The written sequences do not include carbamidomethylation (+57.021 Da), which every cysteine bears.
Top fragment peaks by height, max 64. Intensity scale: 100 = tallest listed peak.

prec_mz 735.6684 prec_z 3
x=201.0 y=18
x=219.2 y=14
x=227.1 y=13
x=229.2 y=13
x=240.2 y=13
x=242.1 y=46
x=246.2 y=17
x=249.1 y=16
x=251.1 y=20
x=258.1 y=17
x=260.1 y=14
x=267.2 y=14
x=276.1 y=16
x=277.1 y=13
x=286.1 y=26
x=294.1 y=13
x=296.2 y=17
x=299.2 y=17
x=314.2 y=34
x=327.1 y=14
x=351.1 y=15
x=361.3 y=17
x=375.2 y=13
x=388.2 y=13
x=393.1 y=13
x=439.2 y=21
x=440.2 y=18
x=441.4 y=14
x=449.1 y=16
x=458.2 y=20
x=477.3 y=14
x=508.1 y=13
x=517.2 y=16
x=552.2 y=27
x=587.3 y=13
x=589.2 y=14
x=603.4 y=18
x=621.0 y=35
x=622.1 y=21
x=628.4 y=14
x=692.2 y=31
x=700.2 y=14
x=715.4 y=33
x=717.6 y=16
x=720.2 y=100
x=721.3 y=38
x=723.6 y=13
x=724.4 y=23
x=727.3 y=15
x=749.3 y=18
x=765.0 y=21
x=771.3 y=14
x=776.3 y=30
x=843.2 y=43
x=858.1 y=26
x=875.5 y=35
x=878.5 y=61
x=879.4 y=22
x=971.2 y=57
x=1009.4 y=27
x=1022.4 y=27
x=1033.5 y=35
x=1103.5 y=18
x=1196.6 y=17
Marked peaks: 258.1 (y2-H2O), 276.1 (y2), 439.2 (y3), 477.3 (b4), 517.2 (b10++), 552.2 (y4), 715.4 (y5), 720.2 (b7), 721.3 (b7 iso1), 878.5 (y6), 879.4 (y6 iso1), 1009.4 (y7), 1033.5 (b10), 1196.6 (b11)
ID: [Gln->pyro-Glu]-QLDHSGVPTDYMYYLYEK
Confidence: 99%
Modified residues: cyclisation to pyroglutamate on the N-terminus
Mass error: +2.8 ppm
Intensity explained: 31%
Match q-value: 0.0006
Species: Bacillus subtilis
Observed mass: 2203.983 Da
Order not fixed by the main ion series: Q1-H4, S5-V7, P8-D10, E17-K18

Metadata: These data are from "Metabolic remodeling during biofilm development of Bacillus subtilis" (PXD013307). The sample analysed here came from Bacillus subtilis subsp. subtilis NCIB 3610 = ATCC 6051 = DSM 10. Experimental condition: strain: NCIB 3610; material: pellicle biofilm cells; time: 32 h. The enzyme used for digestion was trypsin. Peptide fragmentation: HCD. Fragment m/z values are accurate only to about 0.5.